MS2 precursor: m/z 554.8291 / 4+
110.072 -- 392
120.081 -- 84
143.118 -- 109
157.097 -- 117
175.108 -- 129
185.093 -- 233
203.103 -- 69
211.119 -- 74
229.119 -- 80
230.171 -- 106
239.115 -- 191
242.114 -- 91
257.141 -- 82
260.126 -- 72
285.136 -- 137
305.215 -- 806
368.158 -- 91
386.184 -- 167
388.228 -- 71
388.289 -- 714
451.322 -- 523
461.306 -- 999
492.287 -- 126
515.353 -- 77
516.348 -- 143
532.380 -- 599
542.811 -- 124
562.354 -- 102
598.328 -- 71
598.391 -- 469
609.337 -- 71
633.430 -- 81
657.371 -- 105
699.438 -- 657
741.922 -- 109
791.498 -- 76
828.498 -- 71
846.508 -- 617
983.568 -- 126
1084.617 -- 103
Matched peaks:
ion	m/z
imm(H)	110.07
imm(F)	120.08
TT-CO internal	175.11
TT-H2O internal	185.09
TT internal	203.10
TH-CO internal	211.12
VE internal	229.12
TH internal	239.12
TTG-H2O internal	242.11
HF-CO internal	257.14
TTG internal	260.13
HF internal	285.14
intact tag	305.22
ETH internal	368.16
THF internal	386.18
y1	451.32
y5++	492.29
b2-NH3	515.35
b2	532.38
y6++	542.81
y7-H2O++	598.33
y2	598.39
b3	633.43
y3	699.44
y10++	741.92
b5	791.50
y4-H2O	828.50
y4	846.51
y5	983.57
y6	1084.62
Likeliest peptide: VK[TMTpro]TTGIVETHFTFK[TMTpro] (0.99)
Modifications: a TMTpro tag on K2 and a TMTpro tag on K14
Elemental formula: C91[13C]14H168N20[15N]4O27
Bond coverage: 10 of 13
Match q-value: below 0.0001

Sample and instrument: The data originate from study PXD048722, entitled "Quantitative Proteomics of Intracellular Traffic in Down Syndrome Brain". Sample origin: Mus musculus. Digestion was done with trypsin. Mass spectrometer: Orbitrap Fusion.